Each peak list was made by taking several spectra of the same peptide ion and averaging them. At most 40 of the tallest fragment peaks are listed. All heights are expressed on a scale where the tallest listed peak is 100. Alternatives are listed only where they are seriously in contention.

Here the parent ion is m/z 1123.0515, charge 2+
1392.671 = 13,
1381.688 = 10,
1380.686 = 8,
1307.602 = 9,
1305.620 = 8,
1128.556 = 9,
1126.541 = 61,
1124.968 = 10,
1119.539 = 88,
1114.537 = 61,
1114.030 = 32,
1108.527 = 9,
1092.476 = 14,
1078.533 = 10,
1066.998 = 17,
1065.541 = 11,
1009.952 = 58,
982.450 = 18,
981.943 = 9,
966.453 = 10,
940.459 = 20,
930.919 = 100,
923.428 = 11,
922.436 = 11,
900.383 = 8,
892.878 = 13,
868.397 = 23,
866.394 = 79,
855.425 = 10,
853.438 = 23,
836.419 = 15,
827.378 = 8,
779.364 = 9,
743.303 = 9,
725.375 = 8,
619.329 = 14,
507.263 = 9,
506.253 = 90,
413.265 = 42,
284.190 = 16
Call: ILGTPNEQSWPGVSC[+57.0215]LPDFK - 99%
Monoisotopic mass: 2244.0885 Da | Matched intensity: 75% | Source protein: Cell division control protein 2 homolog (CDC2, P23111) | Residues: 219-238 | Taxon: Zea mays | Order not shown by the fragments: P5-E7, P11-V13, P17-K20
Matched peaks: 930.92: y16++, 506.25: y4, 1119.54: y10, 866.39: y7, 1114.54: precursor-NH3++, 1126.54: b10, 1009.95: y18++, 1114.03: precursor-H2O++, 853.44: b8, 940.46: b9, 284.19: b3, 836.42: b8-NH3, 619.33: y5, 1392.67: y12, 923.43: b9-NH3, 922.44: b9-H2O, 1108.53: b10-H2O, 507.26: y4 isotope, 779.36: y6, 725.38: b7, 1305.62: y11

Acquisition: The sample analysed here came from Zea mays. Which fragmentation method? CID.